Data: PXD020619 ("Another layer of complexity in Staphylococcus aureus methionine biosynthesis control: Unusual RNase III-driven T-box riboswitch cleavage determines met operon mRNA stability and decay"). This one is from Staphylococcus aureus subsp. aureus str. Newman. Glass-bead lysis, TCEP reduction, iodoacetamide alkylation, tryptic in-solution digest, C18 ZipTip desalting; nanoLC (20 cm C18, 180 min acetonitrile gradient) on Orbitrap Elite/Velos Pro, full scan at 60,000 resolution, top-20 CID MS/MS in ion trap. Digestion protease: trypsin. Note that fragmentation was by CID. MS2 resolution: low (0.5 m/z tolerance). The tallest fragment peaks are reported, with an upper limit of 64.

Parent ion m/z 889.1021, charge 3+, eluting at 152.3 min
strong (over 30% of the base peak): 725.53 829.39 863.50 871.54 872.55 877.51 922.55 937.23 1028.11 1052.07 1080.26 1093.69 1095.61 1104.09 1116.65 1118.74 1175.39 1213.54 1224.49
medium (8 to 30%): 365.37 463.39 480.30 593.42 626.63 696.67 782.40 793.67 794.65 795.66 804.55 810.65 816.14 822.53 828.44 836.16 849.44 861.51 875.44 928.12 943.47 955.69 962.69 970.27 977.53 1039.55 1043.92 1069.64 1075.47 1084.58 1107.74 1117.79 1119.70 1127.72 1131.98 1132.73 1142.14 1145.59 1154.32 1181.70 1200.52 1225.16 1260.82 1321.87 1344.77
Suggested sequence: (cam)-LQISPEETEEMANTLESILDFAK, medium
Observed mass: 2664.284 Da
Explained peaks: 365.37 y_3, 480.30 y_4, 593.42 y_5, 725.53 b_6, 793.67 y_7, 816.14 b_14++, 863.50 b_15-H2O++, 922.55 y_8, 928.12 b_16-H2O++, 937.23 b_16++, 955.69 b_8, 1028.11 b_18-H2O++, 1093.69 b_19++, 1127.72 y_20++, 1142.14 b_20-H2O++, 1213.54 b_10, 1224.49 b_21++, 1321.87 y_12, 1344.77 b_11